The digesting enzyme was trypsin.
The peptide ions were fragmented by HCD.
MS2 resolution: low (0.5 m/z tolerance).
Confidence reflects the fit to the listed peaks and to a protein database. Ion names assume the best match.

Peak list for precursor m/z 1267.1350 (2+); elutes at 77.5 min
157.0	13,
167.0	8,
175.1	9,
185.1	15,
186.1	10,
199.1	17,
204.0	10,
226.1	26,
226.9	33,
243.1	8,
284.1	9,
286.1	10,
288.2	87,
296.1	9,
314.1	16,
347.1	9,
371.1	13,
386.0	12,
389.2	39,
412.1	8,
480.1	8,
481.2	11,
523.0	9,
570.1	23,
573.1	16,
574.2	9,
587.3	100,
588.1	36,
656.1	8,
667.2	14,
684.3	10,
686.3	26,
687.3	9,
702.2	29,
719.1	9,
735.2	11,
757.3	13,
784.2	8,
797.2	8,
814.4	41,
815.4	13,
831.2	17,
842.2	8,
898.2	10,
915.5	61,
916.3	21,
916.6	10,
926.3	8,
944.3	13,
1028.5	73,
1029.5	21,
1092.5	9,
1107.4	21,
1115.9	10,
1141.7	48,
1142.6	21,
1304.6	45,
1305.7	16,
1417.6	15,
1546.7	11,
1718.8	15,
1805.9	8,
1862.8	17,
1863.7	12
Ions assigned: y1 175.1, y2 288.2, y5 587.3, y6 686.3, y7 757.3, y8 814.4, y9 915.5, y10 1028.5, y11 1141.7, y12 1304.6, y14 1546.7, y16 1718.8, y17 1805.9, y18 1862.8, b2 185.1, b3 286.1, b2-H2O 167.0, b8-H2O 797.2, a2 or y1-H2O 157.0, y5 isotope 588.1, y6 isotope 687.3, y9 isotope 916.3, y10 isotope 1029.5, y11 isotope 1142.6, y12 isotope 1305.7, y18 isotope 1863.7
First choice: ALTPQC(cam)GSGDELYIITGAVPSDLR (confidence 0.99)
Modifications: carbamidomethylation on C6 | Calculated mass: 2532.2530 Da | Explained intensity: 59% | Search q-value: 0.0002 | Observed mass: 2532.255 Da